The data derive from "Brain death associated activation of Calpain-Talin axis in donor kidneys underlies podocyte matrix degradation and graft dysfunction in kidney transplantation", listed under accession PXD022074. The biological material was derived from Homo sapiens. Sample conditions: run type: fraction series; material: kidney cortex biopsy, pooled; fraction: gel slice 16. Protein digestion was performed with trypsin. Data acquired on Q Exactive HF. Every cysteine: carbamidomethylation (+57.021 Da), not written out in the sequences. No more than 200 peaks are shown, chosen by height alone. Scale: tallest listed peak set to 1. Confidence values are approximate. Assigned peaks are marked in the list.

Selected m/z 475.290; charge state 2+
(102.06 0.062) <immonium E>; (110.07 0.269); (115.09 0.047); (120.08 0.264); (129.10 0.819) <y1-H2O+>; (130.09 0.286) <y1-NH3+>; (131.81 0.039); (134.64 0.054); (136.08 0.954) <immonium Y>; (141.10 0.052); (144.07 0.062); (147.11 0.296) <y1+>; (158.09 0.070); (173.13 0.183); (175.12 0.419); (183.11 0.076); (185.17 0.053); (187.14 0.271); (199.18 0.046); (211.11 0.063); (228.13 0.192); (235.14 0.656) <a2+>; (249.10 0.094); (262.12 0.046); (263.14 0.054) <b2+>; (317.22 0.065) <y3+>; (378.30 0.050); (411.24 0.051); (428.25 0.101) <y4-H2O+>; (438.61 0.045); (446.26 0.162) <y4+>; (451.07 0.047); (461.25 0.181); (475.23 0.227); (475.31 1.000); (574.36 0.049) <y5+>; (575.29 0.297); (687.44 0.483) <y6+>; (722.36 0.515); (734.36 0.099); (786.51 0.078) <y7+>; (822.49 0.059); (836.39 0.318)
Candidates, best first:
- YVLKEGLK - almost certain, 99%
Formula: C45H76N10O12 | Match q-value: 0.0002 | Precursor neutral mass: 948.565 Da